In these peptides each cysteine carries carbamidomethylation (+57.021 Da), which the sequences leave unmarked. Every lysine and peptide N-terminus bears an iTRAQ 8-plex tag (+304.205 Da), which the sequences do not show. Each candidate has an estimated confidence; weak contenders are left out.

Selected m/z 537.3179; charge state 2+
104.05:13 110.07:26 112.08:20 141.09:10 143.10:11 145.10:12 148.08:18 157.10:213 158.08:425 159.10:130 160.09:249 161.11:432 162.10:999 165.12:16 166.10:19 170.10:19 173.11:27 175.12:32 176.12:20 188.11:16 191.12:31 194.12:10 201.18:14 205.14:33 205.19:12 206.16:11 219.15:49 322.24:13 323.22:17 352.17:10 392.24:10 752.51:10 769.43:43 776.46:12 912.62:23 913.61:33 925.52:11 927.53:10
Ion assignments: y1 (175.12), b1 (392.24), y3-NH3 (352.17), H immonium (110.07)
Peptide: SVTLGHR
Estimated confidence: fairly high, 90%
Modified residues: only the fixed ones | Formula: C39[13C]7H80N15[15N]O13 | Precursor mass error: -7.8 ppm | Bonds covered: 2 of 6 | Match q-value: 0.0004 | Protein match: Uncharacterized protein (PHATR_46917, B5Y470) | Position in protein: 125-131

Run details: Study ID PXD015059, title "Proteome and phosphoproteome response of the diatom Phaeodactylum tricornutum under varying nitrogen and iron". Sample organism: Phaeodactylum tricornutum. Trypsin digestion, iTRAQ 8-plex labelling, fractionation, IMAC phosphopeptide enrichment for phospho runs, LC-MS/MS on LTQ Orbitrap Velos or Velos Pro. Experimental condition: material: cells. The peptides come from proteins digested with trypsin. MS instrument: LTQ Orbitrap Velos.